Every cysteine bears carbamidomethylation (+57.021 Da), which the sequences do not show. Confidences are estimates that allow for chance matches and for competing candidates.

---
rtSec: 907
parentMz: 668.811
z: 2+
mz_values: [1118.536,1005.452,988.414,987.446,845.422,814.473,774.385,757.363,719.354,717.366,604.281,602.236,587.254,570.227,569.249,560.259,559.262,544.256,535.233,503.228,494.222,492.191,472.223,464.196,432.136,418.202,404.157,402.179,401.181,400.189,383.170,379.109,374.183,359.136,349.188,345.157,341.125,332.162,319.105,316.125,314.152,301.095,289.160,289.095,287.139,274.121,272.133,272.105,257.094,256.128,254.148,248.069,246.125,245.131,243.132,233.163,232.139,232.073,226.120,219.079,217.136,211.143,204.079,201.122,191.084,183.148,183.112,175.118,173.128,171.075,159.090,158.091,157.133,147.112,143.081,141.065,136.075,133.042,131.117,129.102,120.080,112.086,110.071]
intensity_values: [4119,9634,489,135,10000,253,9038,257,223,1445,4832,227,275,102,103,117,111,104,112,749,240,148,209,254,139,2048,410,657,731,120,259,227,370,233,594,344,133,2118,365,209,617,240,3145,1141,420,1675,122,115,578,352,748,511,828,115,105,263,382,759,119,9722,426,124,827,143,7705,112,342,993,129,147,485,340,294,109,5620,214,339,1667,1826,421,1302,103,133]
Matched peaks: [(175.118, "y_1 +R"), (232.139, "y_2 +G"), (289.160, "y_3 +G"), (418.202, "y_4 +E"), (604.281, "y_5 +W"), (717.366, "y_6 +L"), (774.385, "y_7 +G"), (845.422, "y_8 +A"), (1005.452, "y_9 +C"), (503.228, "y_9^2"), (1118.536, "y_10 +L"), (219.079, "b_2 +SM"), (332.162, "b_3 +L"), (492.191, "b_4 +C"), (158.091, "y_1-NH3"), (272.133, "y_3-NH3"), (400.189, "y_4-H2O"), (587.254, "y_5-NH3"), (757.363, "y_7-NH3"), (987.446, "y_9-H2O"), (494.222, "y_9-H2O^2"), (314.152, "b_3-H2O"), (602.236, "b_6-H2O"), (191.084, "a_2"), (464.196, "a_4"), (204.079, "int(CA-CO)"), (217.136, "int(ML-CO)"), (232.073, "int(CA)"), (245.131, "int(ML)"), (246.125, "int(LC-CO)"), (274.121, "int(LC)"), (289.095, "int(CAG)"), (316.125, "int(WE)"), (345.157, "int(LCA)"), (402.179, "int(LCAG)"), (112.086, "imm R-NH3"), (133.042, "imm C(cam)"), (159.090, "imm W")]
Peptide call: SMLCAGLWEGGR
Certainty: 0.99
Alternative assignments: nothing close
Molecular formula: C56H89N17O17S2
Theoretical neutral mass: 1335.6064 Da
Source protein: Kallikrein-9 (KLK9, Q9UKQ9)
Protein positions: 186-197
Measured neutral mass: 1335.607 Da
Stretches of unproven order: S1-M2

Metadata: Organism: Homo sapiens. Fragmented by HCD.